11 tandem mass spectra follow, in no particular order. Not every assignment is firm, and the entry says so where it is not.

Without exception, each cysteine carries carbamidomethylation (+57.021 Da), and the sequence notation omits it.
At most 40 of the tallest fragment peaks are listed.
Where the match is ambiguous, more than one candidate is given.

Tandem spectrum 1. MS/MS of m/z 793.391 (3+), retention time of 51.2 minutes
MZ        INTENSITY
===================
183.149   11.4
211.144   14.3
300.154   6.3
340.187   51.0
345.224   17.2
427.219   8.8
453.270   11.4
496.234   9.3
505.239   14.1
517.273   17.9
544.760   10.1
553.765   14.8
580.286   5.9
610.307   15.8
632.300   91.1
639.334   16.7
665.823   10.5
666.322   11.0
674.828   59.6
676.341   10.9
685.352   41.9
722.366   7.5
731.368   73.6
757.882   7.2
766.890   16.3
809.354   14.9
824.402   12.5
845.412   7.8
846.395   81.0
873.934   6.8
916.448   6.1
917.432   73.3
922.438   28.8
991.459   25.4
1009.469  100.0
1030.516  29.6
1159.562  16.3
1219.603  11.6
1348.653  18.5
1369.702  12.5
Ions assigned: y3 +GLR at 345.22, y5 +GD at 517.27, y6 +N(deam) at 632.30, y7 +V at 731.37, y8 +D at 846.40, y9 +A at 917.43, y10 +L at 1030.52, y11 +E at 1159.56, y13 +PL at 1369.70, y13(2+) at 685.35, b6 at 580.29, b9 +GGD at 809.35, b10 +L at 922.44, b11 +S at 1009.47, b11(2+) at 505.24, b12(2+) +P at 553.77, b13 +L at 1219.60, b13(2+) at 610.31, b14 +E at 1348.65, b14(2+) at 674.83, b16(2+) +LA at 766.89, b17(2+) +D at 824.40, b18(2+) +V at 873.93, y13-H2O(2+) at 676.34, b11-H2O at 991.46, b11-H2O(2+) at 496.23, b12-H2O(2+) at 544.76, b14-H2O(2+) at 665.82, b14-NH3(2+) at 666.32, b15-H2O(2+) at 722.37, b16-H2O(2+) at 757.88, PL-CO internal at 183.15, PL internal at 211.14, LAD internal at 300.15, PLE internal at 340.19, SPLE internal at 427.22, PLEL internal at 453.27, PLELAD internal at 639.33
Peptide: HLGSQGGGDLSPLELADVN(deam)GDGLR
Probability: 0.99
Next best: none
PTMs: deamidation on N19
Elemental formula: C99H160N30O38
Protein's organism: Homo sapiens
Observed mass: 2377.151 Da

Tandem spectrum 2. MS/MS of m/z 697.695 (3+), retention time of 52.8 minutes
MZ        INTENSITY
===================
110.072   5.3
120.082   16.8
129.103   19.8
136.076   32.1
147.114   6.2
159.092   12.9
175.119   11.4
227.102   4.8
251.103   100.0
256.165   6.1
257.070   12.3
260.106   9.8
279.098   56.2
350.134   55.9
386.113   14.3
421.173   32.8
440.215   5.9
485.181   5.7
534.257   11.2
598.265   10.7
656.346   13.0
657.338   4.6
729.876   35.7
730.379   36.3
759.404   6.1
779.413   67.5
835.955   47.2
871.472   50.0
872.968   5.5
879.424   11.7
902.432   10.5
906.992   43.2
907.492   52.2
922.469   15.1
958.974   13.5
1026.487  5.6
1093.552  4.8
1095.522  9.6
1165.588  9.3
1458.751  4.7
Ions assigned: y1 +K at 147.11, y11(2+) at 656.35, y12 +F at 1458.75, y12(2+) at 729.88, y13(2+) +V at 779.41, y14(2+) +I at 835.96, y15(2+) +A at 871.47, y16(2+) +A at 906.99, b2 +DY at 279.10, b3 +A at 350.13, b4 +A at 421.17, b5 +I at 534.26, y1-H2O at 129.10, b10-NH3 at 1095.52, a2 at 251.10, AAI internal at 256.17, F immonium at 120.08, Y immonium at 136.08, y12(2+) 13C at 730.38, y16(2+) 13C at 907.49
Peptide: DYAAIVFFANNRFETGKK
Probability: 0.90
Next best: none
PTMs: none
Elemental formula: C97H143N25O27
Protein's organism: Homo sapiens
Observed mass: 2090.063 Da

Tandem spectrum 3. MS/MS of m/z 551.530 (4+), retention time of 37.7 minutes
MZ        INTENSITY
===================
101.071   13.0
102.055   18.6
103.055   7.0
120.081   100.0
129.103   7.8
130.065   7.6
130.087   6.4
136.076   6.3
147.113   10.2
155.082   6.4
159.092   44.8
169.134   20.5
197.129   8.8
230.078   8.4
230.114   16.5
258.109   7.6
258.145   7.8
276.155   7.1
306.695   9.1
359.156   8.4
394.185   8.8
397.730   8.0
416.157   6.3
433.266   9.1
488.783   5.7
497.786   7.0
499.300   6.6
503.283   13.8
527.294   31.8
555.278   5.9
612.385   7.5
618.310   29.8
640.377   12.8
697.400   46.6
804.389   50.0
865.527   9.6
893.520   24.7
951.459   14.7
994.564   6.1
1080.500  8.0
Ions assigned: y1 +K at 147.11, y2 +E at 276.16, y4 +NL at 503.28, y5 +D at 618.31, y6 +W at 804.39, y7 +F at 951.46, y8 +E at 1080.50, b4 at 527.29, b5 +L at 640.38, b6 +G at 697.40, b7(2+) +P at 397.73, b8 +V at 893.52, b9 +T at 994.56, b9(2+) at 497.79, y1-H2O at 129.10, y1-NH3 at 130.09, y2-H2O at 258.15, y6-NH3(2+) at 394.19, b9-H2O(2+) at 488.78, a4 at 499.30, a5 at 612.39, a8 at 865.53, GP internal at 155.08, PV-CO internal at 169.13, PV internal at 197.13, DN internal at 230.08, EQ-CO internal at 230.11, EQ internal at 258.11, WDN internal at 416.16, Q immonium at 101.07, E immonium at 102.06, F immonium at 120.08, W immonium at 159.09
Peptide: LREQLGPVTQ(deam)EFWDNLEK
Probability: 0.80
Next best: LREQLGPVTQEFWDNLEK isolated at M+1 0.20
Protein's organism: Homo sapiens
Observed mass: 2202.091 Da

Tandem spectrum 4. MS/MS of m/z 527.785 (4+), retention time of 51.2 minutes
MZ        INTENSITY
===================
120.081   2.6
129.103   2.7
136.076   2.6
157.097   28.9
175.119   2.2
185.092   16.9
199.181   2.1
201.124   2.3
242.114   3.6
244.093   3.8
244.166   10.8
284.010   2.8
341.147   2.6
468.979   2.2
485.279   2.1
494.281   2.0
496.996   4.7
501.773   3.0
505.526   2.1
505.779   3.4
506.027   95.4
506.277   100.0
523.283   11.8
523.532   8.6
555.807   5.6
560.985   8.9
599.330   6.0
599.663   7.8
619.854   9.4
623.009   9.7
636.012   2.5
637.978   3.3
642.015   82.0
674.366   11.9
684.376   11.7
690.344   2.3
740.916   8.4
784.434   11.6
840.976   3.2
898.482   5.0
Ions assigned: y1 +R at 175.12, y8(2+) at 555.81, y9(2+) +K at 619.85, y10(2+) +E at 684.38, y11(2+) +L at 740.92, y11(3+) at 494.28, y12(2+) +S at 784.43, y13(2+) +L at 840.98, y13(3+) at 560.99, y14(2+) +D at 898.48, y14(3+) at 599.33, y15(3+) +A at 623.01, y16(3+) +G at 642.02, y17(3+) +P at 674.37, y17(4+) at 506.03, b2 +SP at 185.09, b3 +G at 242.11, a2 at 157.10, prec-NH3(4+) at 523.53, LS internal at 201.12, GAD internal at 244.09, PGAD internal at 341.15, F immonium at 120.08, Y immonium at 136.08, y17(4+) 13C at 506.28, y14(3+) 13C at 599.66
Peptide: SPGADLSLEKYRELNFLR
Probability: 0.99
Next best: none
PTMs: none
Elemental formula: C94H150N26O29
Protein's organism: Homo sapiens
Observed mass: 2107.111 Da

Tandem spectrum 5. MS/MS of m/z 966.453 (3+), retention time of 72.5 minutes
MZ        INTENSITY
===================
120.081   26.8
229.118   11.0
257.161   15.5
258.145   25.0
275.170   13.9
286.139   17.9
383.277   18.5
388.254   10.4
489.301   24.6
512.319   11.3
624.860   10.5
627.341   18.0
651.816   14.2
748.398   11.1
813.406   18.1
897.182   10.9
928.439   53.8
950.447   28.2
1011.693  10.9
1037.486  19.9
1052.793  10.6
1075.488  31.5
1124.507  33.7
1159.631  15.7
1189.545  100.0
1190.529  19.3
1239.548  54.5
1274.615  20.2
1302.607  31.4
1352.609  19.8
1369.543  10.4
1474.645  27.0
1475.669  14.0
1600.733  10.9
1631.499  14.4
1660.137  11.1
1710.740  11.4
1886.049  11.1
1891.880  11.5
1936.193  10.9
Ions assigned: y2 +QK at 275.17, y3 +I at 388.25, y4 +T at 489.30, y6 +MQ at 748.40, y8 +N(deam)S at 950.45, y9 +S at 1037.49, y10 +S at 1124.51, y11 +D at 1239.55, y12 +L at 1352.61, b3 +RLL at 383.28, b4 +E at 512.32, b5 +D at 627.34, b7 +GE at 813.41, b8 +D at 928.44, b9 +F at 1075.49, b10 +N at 1189.55, b11 +L at 1302.61, b11(2+) at 651.82, y2-H2O at 257.16, y2-NH3 at 258.15, LD internal at 229.12, LGD internal at 286.14, F immonium at 120.08
Peptide: RLLEDGEDFNLGDALDSSN(deam)SMQTIQK
Probability: 0.95
Next best: none
PTMs: deamidation on N19
Elemental formula: C120H193N33O48S
Protein's organism: Homo sapiens
Observed mass: 2896.337 Da

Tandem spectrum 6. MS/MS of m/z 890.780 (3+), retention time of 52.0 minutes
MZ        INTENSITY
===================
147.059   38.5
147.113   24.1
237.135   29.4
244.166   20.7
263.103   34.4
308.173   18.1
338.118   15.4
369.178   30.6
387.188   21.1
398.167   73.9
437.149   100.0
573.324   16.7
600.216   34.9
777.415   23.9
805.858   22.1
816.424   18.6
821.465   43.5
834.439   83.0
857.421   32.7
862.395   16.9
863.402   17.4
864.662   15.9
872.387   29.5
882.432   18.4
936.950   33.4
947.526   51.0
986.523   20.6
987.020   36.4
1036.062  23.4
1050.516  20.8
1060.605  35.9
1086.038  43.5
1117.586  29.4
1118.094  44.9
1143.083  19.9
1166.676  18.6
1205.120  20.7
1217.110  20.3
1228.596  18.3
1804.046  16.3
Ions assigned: y1 +K at 147.11, y2 +P at 244.17, y7 at 777.42, y8 +G at 834.44, y9 +L at 947.53, y10 +L at 1060.61, y15(2+) at 821.47, y18(2+) +SQD at 986.52, y19(2+) +V at 1036.06, y20(2+) +Y at 1117.59, b3 +(carb)-DFM at 437.15, b4 +Y at 600.22, b13(2+) at 805.86, b14(2+) +L at 862.40, y8-H2O at 816.42, y18(2+) 13C at 987.02, y20(2+) 13C at 1118.09
Peptide: (carb)-DFMYVSQDPKDQLLLGPTYATPK
Probability: 0.90
Next best: none
PTMs: carbamylation on the N-terminus
Elemental formula: C121H184N28O38S
Protein's organism: Homo sapiens
Observed mass: 2669.318 Da

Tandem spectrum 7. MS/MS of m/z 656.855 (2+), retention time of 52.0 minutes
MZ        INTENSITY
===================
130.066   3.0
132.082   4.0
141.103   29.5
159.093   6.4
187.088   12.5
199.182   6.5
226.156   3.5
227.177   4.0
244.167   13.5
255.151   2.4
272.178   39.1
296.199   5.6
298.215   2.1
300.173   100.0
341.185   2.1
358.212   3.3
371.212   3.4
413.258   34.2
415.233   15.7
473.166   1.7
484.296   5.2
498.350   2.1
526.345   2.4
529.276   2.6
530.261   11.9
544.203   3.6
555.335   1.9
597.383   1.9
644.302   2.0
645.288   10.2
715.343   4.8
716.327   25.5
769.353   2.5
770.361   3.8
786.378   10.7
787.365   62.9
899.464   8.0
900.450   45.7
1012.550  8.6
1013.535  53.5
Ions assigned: y2 +PK at 244.17, y3 +N at 358.21, y4 +G at 415.23, y5 +N(deam) at 530.26, y6 +D at 645.29, y7 +A at 716.33, y8 +A at 787.37, y9 +I at 900.45, y10 +L at 1013.54, b2 +LW at 300.17, b3 +L at 413.26, b4 +I at 526.35, b5 +A at 597.38, y2-H2O at 226.16, y3-NH3 at 341.19, y8-H2O at 769.35, a2 at 272.18, a4 at 498.35, LI-CO internal at 199.18, LI internal at 227.18, LIA internal at 298.22, WLIA internal at 484.30, W immonium at 159.09
Peptide: LWLIAADN(deam)GNPK
Probability: 0.99
Next best: none
PTMs: deamidation on N8
Elemental formula: C60H93N15O18
Protein's organism: Homo sapiens
Observed mass: 1311.695 Da

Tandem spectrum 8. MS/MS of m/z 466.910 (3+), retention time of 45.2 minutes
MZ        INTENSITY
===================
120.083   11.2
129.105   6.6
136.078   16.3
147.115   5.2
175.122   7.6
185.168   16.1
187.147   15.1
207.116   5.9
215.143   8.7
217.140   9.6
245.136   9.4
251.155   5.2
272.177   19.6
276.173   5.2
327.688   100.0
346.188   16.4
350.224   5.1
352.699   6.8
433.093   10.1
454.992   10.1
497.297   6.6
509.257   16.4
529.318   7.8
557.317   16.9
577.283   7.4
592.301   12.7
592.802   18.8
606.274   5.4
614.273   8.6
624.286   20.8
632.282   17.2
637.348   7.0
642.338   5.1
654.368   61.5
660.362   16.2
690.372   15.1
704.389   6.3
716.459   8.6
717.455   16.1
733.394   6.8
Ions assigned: y1 +R at 175.12, y2 +P at 272.18, y5 +GVE at 557.32, y6 +P at 654.37, y6(2+) at 327.69, b6 at 632.28, y6-NH3 at 637.35, b6-H2O at 614.27
Peptide: SQMDGLIPGVEPR
Probability: 0.90
Next best: none
PTMs: none
Elemental formula: C59H99N17O20S
Protein's organism: Homo sapiens
Observed mass: 1397.708 Da

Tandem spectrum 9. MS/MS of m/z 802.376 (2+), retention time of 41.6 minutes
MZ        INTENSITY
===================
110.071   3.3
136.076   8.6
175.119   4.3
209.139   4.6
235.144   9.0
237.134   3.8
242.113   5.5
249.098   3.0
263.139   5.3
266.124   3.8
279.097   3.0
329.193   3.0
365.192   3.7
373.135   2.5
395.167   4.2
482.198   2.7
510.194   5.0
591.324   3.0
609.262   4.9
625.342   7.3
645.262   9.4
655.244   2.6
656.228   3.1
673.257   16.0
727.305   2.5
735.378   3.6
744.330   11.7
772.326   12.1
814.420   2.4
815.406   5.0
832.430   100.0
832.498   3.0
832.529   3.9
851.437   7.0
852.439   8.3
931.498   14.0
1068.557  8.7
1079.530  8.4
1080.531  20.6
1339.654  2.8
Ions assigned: y1 +R at 175.12, y5 at 591.32, y7 +GS at 735.38, y8 +P at 832.43, y9 +V at 931.50, y10 +H at 1068.56, b2 +YN(deam) at 279.10, b5 +EQH at 673.26, b6 +V at 772.33, y3-H2O at 329.19, y8-H2O at 814.42, y8-NH3 at 815.41, b5-H2O at 655.24, b5-NH3 at 656.23, a5 at 645.26, a6 at 744.33, HV-CO internal at 209.14, HV internal at 237.13, PGS internal at 242.11, QH internal at 266.12, QHV internal at 365.19, N(deam)EQ internal at 373.14, EQH internal at 395.17, N(deam)EQH internal at 510.19, H immonium at 110.07, Y immonium at 136.08
Peptide: YN(deam)EQHVPGSPFTAR
Probability: 0.95
Next best: none
PTMs: deamidation on N2
Elemental formula: C71H102N20O23
Protein's organism: Homo sapiens
Observed mass: 1602.737 Da

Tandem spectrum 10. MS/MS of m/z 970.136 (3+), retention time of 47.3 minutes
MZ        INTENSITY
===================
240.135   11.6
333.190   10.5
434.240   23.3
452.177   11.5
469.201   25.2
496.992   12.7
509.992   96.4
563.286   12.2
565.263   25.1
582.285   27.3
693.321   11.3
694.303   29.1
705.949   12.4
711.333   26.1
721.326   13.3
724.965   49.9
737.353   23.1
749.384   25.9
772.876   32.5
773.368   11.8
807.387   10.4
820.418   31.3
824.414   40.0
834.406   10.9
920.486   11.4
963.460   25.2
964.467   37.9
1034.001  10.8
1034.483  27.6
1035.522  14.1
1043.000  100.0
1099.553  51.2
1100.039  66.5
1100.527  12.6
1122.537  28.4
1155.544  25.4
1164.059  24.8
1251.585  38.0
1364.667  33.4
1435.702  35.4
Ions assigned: y2 +WK at 333.19, y3 +T at 434.24, y4 +E at 563.29, y6 +SV at 749.38, y7 +A at 820.42, y9 +SQ at 1035.52, y10 +S at 1122.54, y11 +E at 1251.59, y12 +I at 1364.67, y13 +A at 1435.70, y19(2+) at 1043.00, y20(2+) +L at 1099.55, y21(2+) +E at 1164.06, b2 +(pyro)-QK at 240.14, b4 +DN at 469.20, b5 +L at 582.29, b6 +E at 711.33, b7 +L at 824.41, b13(2+) at 737.35, b14(2+) +A at 772.88, y14-H2O(2+) at 773.37, y19-H2O(2+) at 1034.00, y19-NH3(2+) at 1034.48, y21-NH3(2+) at 1155.54, b4-NH3 at 452.18, b5-NH3 at 565.26, b6-H2O at 693.32, b6-NH3 at 694.30, b7-NH3 at 807.39, prec-NH3(3+) at 964.47
Peptide: (pyro)-QKDNLELPSAEHQAIESSQASVETWK
Probability: 0.99
Next best: none
PTMs: cyclisation to pyroglutamate on the N-terminus
Elemental formula: C125H194N34O46
Protein's organism: Homo sapiens
Observed mass: 2907.386 Da

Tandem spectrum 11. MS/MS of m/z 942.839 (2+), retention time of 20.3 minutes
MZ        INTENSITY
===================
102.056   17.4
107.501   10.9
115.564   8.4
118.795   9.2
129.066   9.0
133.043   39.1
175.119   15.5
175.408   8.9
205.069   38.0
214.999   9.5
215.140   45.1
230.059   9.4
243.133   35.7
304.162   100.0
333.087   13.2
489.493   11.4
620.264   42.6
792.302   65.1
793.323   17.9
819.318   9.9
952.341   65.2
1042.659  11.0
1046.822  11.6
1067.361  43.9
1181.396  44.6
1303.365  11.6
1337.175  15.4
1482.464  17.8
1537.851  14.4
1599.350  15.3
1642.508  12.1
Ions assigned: y1 +R at 175.12, y2 +E at 304.16, y5 +NSD at 620.26, y7 +GD at 792.30, y8 +C at 952.34, y9 +D at 1067.36, y10 +N at 1181.40, y14 at 1642.51, b2 +LE at 243.13, a2 at 215.14, CN(deam)G internal at 333.09, E immonium at 102.06, C(cam) immonium at 133.04
Peptide: LECN(deam)GENDCGDNSDER
Probability: 0.98
Next best: none
PTMs: deamidation on N4
Elemental formula: C68H105N23O36S2
Protein's organism: Homo sapiens
Observed mass: 1883.663 Da

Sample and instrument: This sample is of Homo sapiens origin. Proteins were subjected to digestion with trypsin. Note that fragmentation was by HCD.